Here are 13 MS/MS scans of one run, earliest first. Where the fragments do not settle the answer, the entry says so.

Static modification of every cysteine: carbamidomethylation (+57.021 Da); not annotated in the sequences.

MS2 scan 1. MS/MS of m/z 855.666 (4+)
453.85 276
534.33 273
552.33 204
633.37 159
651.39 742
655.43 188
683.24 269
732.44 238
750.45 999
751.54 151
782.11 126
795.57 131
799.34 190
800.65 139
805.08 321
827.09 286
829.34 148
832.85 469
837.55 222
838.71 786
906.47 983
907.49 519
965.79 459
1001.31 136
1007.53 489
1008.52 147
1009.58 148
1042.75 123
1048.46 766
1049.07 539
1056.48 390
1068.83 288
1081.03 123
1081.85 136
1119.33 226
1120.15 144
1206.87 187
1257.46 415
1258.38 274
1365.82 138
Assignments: [(552.33, "y(4)"), (906.47, "y(7)"), (453.85, "y(7)^2+"), (1007.53, "y(8)"), (651.39, "b(6)"), (800.65, "b(14)^2+"), (805.08, "b(21)^3+"), (1257.46, "b(22)^2+"), (633.37, "b(6)-H2O"), (534.33, "y(4)-H2O or b(14)^3+"), (907.49, "y(7) isotope"), (1008.52, "y(8) isotope")]
First choice: YLTGTDEHGQKIQQKAEQ(+0.98)ENITPQEYVDR
Probability correct: 0.15
Runners-up: YLTGTDEHGQKIQQKAEQENITPQEYVDR via the M+1 peak [0.15]; YLTGTDEHGQKIQ(+0.98)QKAEQENITPQEYVDR [0.15]; YLTGTDEHGQ(+0.98)KIQQKAEQENITPQEYVDR [0.15]
Observed mass: 3418.635 Da

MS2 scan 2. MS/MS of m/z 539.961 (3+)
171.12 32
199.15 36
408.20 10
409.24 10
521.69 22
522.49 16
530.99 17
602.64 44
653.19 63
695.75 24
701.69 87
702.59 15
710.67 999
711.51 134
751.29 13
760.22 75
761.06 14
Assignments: [(602.64, "y(12)^2+"), (653.19, "y(13)^2+"), (710.67, "y(14)^2+"), (760.22, "y(15)^2+"), (199.15, "b(2)"), (701.69, "y(14)-H2O^2+"), (171.12, "a(2)")]
First choice: VVDTGVDSTLADLKGK
Probability correct: 0.90
Modified residues: none
Chemical formula: C69H120N18O26
Cleavages seen: 4 of 15
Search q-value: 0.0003
Observed mass: 1616.861 Da

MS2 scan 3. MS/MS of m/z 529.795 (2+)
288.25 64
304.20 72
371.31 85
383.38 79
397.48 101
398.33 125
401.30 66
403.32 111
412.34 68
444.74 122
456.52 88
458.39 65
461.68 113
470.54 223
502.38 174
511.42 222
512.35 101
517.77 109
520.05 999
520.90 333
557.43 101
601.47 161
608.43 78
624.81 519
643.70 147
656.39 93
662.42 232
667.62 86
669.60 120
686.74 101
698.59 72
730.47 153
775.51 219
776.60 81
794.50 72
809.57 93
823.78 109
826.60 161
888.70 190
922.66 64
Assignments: [(288.25, "y(2)"), (403.32, "y(3)"), (502.38, "y(4)"), (601.47, "y(5)"), (730.47, "y(6)"), (401.30, "y(7)^2+"), (888.70, "y(8)"), (444.74, "y(8)^2+"), (458.39, "b(5)"), (557.43, "b(6)"), (656.39, "b(7)")]
First choice: GISAEVVDLR
Probability correct: 0.99
Modified residues: none
Chemical formula: C45H79N13O16
Cleavages seen: 7 of 9
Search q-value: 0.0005
Observed mass: 1057.575 Da

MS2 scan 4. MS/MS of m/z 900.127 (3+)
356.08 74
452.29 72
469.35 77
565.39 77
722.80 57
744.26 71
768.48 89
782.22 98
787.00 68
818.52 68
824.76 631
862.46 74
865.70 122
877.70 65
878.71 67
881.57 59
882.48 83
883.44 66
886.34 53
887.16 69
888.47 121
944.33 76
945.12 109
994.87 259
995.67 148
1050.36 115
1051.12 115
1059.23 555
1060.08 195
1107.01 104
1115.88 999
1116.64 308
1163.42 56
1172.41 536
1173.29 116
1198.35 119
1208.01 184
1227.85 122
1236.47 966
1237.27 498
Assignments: [(722.80, "y(13)^2+"), (887.16, "y(16)^2+"), (944.33, "y(17)^2+"), (994.87, "y(18)^2+"), (1059.23, "y(19)^2+"), (1115.88, "y(20)^2+"), (744.26, "y(20)^3+"), (1172.41, "y(21)^2+"), (1208.01, "y(22)^2+"), (1236.47, "y(23)^2+"), (824.76, "y(23)^3+"), (862.46, "y(24)^3+"), (356.08, "b(4)"), (469.35, "b(5)"), (1198.35, "b(23)^2+"), (565.39, "b(6)-NH3"), (1050.36, "y(19)-H2O^2+ or y(19)-NH3^2+"), (1107.01, "y(20)-NH3^2+ or y(20)-H2O^2+")]
First choice: NIGAILQTDQAEADKN(+0.98)IAQAKAEER
Probability correct: 0.30
Runners-up: NIGAILQTDQAEADKNIAQ(+0.98)AKAEER [0.25]; NIGAILQTDQ(+0.98)AEADKNIAQAKAEER [0.25]; NIGAILQ(+0.98)TDQAEADKNIAQAKAEER [0.10]
Localization is not certain.
Observed mass: 2697.359 Da

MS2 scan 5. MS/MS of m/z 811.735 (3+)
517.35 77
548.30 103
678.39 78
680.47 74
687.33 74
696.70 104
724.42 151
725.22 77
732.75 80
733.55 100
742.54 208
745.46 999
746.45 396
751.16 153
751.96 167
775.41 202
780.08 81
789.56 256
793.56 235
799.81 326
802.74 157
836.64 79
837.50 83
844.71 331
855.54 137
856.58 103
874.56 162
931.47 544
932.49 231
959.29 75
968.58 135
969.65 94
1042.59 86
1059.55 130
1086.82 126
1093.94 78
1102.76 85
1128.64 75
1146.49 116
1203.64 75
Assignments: [(517.35, "y(5)"), (745.46, "y(7)"), (874.56, "y(8)"), (931.47, "y(9)"), (1059.55, "y(10)"), (1146.49, "y(11)"), (1203.64, "y(12)"), (732.75, "y(14)^2+"), (789.56, "y(15)^2+"), (1102.76, "y(21)^2+"), (855.54, "b(8)"), (968.58, "b(9)"), (1128.64, "b(10)"), (687.33, "b(13)^2+"), (780.08, "b(15)^2+"), (844.71, "b(16)^2+"), (1042.59, "y(10)-NH3"), (837.50, "b(8)-H2O"), (678.39, "b(13)-H2O^2+"), (742.54, "b(14)-H2O^2+ or b(7)"), (746.45, "y(7) isotope"), (932.49, "y(9) isotope"), (969.65, "b(9) isotope")]
First choice: MPANKVTILCTGSQGEPMAALSR via the M+1 peak
Probability correct: 0.85
Modified residues: only the fixed ones
Chemical formula: C101H174N30O33S3
Cleavages seen: 11 of 22
Observed mass: 2432.183 Da (M+1 peak)

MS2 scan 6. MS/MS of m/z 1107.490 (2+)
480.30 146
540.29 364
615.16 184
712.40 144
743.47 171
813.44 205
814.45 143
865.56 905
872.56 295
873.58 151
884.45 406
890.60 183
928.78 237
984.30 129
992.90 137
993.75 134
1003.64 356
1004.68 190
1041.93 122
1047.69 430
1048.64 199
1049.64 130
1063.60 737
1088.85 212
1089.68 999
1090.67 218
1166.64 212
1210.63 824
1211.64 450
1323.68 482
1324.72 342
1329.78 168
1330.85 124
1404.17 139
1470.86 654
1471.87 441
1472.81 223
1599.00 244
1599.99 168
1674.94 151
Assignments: [(540.29, "y(4)"), (712.40, "y(6)"), (813.44, "y(7)"), (884.45, "y(8)"), (1047.69, "y(9)"), (1210.63, "y(10)"), (1323.68, "y(11)"), (1470.86, "y(12)"), (1599.00, "y(13)"), (928.78, "y(15)^2+"), (1041.93, "y(17)^2+"), (615.16, "b(5)"), (743.47, "b(6)"), (890.60, "b(7)"), (1003.64, "b(8)"), (1166.64, "b(9)"), (1329.78, "b(10)"), (984.30, "y(16)-H2O^2+"), (872.56, "b(7)-H2O"), (1004.68, "b(8) isotope"), (1048.64, "y(9) isotope"), (1211.64, "y(10) isotope"), (1324.72, "y(11) isotope"), (1330.85, "b(10) isotope"), (1471.87, "y(12) isotope"), (1599.99, "y(13) isotope")]
First choice: MPEEQKFIYYATGDSYDR via the M+1 peak
Probability correct: 0.99
Modified residues: none
Chemical formula: C99H141N23O33S
Cleavages seen: 11 of 17
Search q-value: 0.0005
Observed mass: 2212.965 Da (M+1 peak)

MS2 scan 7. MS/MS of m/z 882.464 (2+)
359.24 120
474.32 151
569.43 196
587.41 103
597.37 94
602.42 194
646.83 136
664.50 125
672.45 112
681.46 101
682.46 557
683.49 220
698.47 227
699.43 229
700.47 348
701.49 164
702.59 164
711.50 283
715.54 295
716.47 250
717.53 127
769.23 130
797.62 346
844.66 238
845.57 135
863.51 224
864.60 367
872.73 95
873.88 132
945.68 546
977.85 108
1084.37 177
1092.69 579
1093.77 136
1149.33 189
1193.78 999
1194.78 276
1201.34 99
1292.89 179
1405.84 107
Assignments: [(359.24, "y(3)"), (474.32, "y(4)"), (602.42, "y(5)"), (715.54, "y(6)"), (844.66, "y(7)"), (945.68, "y(8)"), (1092.69, "y(9)"), (1193.78, "y(10)"), (597.37, "y(10)^2+"), (1292.89, "y(11)"), (711.50, "y(12)^2+"), (769.23, "y(13)^2+"), (797.62, "y(14)^2+"), (672.45, "b(7)"), (1405.84, "b(13)"), (698.47, "y(6)-NH3"), (873.88, "prec-H2O^2+"), (845.57, "y(7) isotope"), (1093.77, "y(9) isotope"), (1194.78, "y(10) isotope")]
First choice: GLGDEVTFTEIKDLAR
Probability correct: 0.99
Modified residues: none
Chemical formula: C77H126N20O27
Cleavages seen: 12 of 15
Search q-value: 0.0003
Observed mass: 1762.913 Da

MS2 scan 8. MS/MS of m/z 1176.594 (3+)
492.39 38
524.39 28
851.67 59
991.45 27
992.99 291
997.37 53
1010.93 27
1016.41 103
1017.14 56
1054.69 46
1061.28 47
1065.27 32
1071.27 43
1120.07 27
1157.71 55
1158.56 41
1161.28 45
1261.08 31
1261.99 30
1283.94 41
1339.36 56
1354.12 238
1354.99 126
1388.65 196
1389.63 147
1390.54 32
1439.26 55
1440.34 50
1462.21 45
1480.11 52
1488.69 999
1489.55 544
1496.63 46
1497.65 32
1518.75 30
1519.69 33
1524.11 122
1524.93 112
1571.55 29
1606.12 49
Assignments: [(492.39, "y(4)"), (851.67, "y(7)"), (1161.28, "y(20)^2+"), (1261.08, "y(22)^2+"), (1354.12, "y(24)^2+"), (1488.69, "y(27)^2+"), (992.99, "y(27)^3+"), (1524.11, "y(28)^2+"), (1606.12, "y(29)^2+"), (1120.07, "y(30)^3+"), (1339.36, "b(25)^2+"), (1462.21, "b(27)^2+"), (1519.69, "y(13)-NH3")]
First choice: LGFYAPTAGQ(+0.98)EASQIATHFALEKEDFVLPGYR
Probability correct: 0.65
Runners-up: LGFYAPTAGQEASQ(+0.98)IATHFALEKEDFVLPGYR [0.15]
Localization is not certain.
Observed mass: 3526.760 Da

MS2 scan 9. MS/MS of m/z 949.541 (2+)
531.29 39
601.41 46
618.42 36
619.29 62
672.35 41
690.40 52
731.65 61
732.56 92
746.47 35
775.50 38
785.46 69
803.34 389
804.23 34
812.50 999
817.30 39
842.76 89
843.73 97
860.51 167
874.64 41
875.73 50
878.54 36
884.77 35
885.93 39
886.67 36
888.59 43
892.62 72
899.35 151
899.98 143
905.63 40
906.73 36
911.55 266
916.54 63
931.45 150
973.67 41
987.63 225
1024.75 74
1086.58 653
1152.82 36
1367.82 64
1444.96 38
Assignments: [(531.29, "y(4)"), (812.50, "y(7)"), (911.55, "y(8)"), (1024.75, "y(9)"), (1152.82, "y(10)"), (1444.96, "y(12)"), (746.47, "b(7)"), (874.64, "b(8)"), (987.63, "b(9)"), (1086.58, "b(10)"), (1367.82, "b(13)")]
First choice: AVLAVYEQLVPALDQLR
Probability correct: 0.90
Modified residues: none
Chemical formula: C87H144N22O25
Cleavages seen: 6 of 16
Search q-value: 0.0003
Observed mass: 1897.067 Da

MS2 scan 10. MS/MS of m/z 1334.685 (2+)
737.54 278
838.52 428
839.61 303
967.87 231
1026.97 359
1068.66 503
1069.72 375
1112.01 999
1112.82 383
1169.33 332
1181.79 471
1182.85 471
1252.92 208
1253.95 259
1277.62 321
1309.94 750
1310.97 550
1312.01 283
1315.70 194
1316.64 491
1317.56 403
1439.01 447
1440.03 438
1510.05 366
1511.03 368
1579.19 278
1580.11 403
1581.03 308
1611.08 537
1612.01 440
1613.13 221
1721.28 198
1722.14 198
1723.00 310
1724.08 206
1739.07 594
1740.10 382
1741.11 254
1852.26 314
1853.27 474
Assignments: [(737.54, "y(6)"), (838.52, "y(7)"), (967.87, "y(8)"), (1068.66, "y(9)"), (1181.79, "y(10)"), (1252.92, "y(11)"), (1309.94, "y(12)"), (1439.01, "y(13)"), (1510.05, "y(14)"), (1611.08, "y(15)"), (1740.10, "y(16)"), (1853.27, "y(17)"), (1277.62, "y(24)^2+"), (1069.72, "y(9) isotope"), (1310.97, "y(12) isotope"), (1440.03, "y(13) isotope"), (1511.03, "y(14) isotope"), (1612.01, "y(15) isotope"), (1741.11, "y(16) isotope")]
First choice: NSQDGISLIQ(+0.98)TAEGALTETHAILQR via the M+1 peak
Probability correct: 0.50
Runners-up: N(+0.98)SQDGISLIQTAEGALTETHAILQR via the M+1 peak [0.30]; NSQ(+0.98)DGISLIQ(+0.98)TAEGALTETHAILQR [0.05]
Observed mass: 2667.355 Da (M+1 peak)

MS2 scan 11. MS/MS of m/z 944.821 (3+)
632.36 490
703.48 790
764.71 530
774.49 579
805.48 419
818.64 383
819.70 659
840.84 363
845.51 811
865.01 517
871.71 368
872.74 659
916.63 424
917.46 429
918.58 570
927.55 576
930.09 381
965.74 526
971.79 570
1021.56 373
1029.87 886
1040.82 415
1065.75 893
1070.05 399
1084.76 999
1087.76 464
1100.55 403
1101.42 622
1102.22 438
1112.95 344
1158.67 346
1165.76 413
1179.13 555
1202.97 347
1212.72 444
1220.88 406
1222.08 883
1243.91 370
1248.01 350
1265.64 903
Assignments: [(632.36, "y(5)"), (703.48, "y(6)"), (774.49, "y(7)"), (845.51, "y(8)"), (1087.76, "y(10)"), (1158.67, "y(11)"), (865.01, "y(16)^2+"), (1029.87, "b(20)^2+"), (1100.55, "b(22)^2+")]
First choice: EGNDVTLFAVGKQVNTALEAAAQLSER via the M+1 peak
Probability correct: 0.55
Runners-up: EGN(+0.98)DVTLFAVGKQVNTALEAAAQLSER [0.15]; EGNDVTLFAVGKQ(+0.98)VNTALEAAAQLSER [0.10]; EGNDVTLFAVGKQVN(+0.98)TALEAAAQLSER [0.05]
Observed mass: 2831.441 Da (M+1 peak)

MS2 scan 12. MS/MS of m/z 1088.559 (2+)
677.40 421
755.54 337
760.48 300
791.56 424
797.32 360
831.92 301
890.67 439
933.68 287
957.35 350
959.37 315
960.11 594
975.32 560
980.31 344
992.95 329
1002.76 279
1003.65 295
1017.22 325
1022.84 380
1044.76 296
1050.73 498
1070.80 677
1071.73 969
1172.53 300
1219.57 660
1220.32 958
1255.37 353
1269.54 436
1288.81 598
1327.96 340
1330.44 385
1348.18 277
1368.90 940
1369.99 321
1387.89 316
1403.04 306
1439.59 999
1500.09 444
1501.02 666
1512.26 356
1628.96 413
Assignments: none made
First choice: unidentified
Observed mass: 2175.103 Da

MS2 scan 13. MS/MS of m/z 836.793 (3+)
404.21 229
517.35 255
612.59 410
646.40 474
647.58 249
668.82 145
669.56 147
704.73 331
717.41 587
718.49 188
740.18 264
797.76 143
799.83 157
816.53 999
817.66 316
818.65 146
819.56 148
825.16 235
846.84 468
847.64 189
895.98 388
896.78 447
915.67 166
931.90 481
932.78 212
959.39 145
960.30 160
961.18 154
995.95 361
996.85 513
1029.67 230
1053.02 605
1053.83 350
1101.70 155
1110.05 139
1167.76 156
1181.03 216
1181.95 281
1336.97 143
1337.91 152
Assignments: [(404.21, "y(3)"), (517.35, "y(4)"), (646.40, "y(5)"), (717.41, "y(6)"), (816.53, "y(7)"), (915.67, "y(8)"), (1029.67, "y(9)"), (1337.91, "b(13)"), (669.56, "b(13)^2+"), (704.73, "b(14)^2+"), (797.76, "b(16)^2+"), (846.84, "b(17)^2+"), (896.78, "b(18)^2+"), (931.90, "b(19)^2+"), (996.85, "b(20)^2+"), (1053.02, "b(21)^2+"), (1110.05, "b(22)^2+"), (1167.76, "b(11) or b(23)^2+"), (647.58, "y(5) isotope"), (718.49, "y(6) isotope"), (817.66, "y(7) isotope")]
First choice: AIVVQ(+0.98)EAQKQAGIAANVVAEINDR
Probability correct: 0.25
Runners-up: AIVVQEAQKQ(+0.98)AGIAANVVAEINDR [0.20]; AIVVQEAQ(+0.98)KQAGIAANVVAEINDR [0.20]; AIVVQEAQKQAGIAANVVAEINDR via the M+1 peak [0.15]
Observed mass: 2507.357 Da

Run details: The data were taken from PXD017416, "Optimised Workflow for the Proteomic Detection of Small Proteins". The sample was taken from Bacillus subtilis subsp. subtilis str. 168. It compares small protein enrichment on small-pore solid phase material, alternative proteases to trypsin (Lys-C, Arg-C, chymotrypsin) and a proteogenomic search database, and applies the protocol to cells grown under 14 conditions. Sample conditions: strain: 168 trp+; material: cells (intracellular proteins); extract: Arg-C digest; method: LTQ Orbitrap Elite, CID. Proteins were proteolysed with trypsin. Fragmentation type: CID. The fragment scans are low resolution (about ±0.5 m/z).